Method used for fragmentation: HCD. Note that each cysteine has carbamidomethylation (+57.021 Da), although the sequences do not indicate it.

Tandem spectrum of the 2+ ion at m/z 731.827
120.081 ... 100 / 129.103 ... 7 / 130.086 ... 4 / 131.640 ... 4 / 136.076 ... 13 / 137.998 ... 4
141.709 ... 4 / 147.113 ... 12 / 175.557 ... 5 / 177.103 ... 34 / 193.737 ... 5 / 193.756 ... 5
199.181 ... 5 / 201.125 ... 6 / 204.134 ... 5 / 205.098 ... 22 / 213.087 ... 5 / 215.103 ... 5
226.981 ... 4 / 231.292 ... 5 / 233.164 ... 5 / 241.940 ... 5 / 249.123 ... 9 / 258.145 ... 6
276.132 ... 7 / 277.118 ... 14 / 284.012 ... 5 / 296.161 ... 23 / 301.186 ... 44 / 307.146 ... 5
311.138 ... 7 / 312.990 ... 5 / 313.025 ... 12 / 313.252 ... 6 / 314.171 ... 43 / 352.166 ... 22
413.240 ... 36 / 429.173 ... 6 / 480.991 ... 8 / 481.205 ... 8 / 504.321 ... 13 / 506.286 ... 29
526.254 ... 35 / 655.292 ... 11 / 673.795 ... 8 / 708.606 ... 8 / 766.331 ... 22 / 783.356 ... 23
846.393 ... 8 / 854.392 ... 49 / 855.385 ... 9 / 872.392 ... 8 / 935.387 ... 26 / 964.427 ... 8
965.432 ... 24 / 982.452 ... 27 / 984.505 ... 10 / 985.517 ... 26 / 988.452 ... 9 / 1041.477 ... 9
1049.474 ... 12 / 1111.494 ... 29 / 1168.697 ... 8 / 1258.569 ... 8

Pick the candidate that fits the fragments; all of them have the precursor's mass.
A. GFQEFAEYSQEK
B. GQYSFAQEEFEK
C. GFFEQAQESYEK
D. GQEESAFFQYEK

C, which is GFFEQAQESYEK.

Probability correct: 99%
Annotated peaks: imm F (120.081), y(1)-H2O (129.103), y(1)-NH3 (130.086), imm Y (136.076), y(1) (147.113), a(2) (177.103), b(2) (205.098), internal FE-CO (249.123), y(2)-H2O (258.145), internal FE (277.118), b(3) (352.166), b(4) (481.205), y(4) (526.254), y(5) (655.292), y(6)-NH3 (766.331), y(6) (783.356), y(7) (854.392), y(8)-H2O (964.427), y(8)-NH3 (965.432), y(8) (982.452), y(9) (1111.494), y(10) (1258.569)